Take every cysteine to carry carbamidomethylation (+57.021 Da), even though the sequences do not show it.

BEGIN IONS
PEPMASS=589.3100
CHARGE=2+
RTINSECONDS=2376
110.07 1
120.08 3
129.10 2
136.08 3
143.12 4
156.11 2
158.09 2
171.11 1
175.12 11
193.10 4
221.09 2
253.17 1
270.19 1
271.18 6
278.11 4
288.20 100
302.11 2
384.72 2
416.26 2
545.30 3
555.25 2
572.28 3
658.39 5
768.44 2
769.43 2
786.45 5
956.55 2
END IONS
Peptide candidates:
1. GYGIQIEQIR picked at isotope +1, probability 90%
Modifications: none | Matched intensity: 92% | Backbone bonds with an ion: 8 of 9 | Taxon: Homo sapiens | Neutral mass: 1176.605 Da (M+1 peak) | Residues the ladder does not order: G1-Y2
Interpreted peaks:
mz,ion
136.08,imm Y
143.12,int. GI-CO
158.09,y1-NH3
171.11,int. GI
175.12,y1
193.10,a2
221.09,b2
270.19,y2-H2O
271.18,y2-NH3
278.11,b3
288.20,y2
384.72,y6-H2O^2
416.26,y3
545.30,y4
658.39,y5
768.44,y6-H2O
769.43,y6-NH3
786.45,y6
956.55,y8

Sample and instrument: Biological source: Homo sapiens. The peptides result from digestion with trypsin. The experiment used HCD for fragmentation.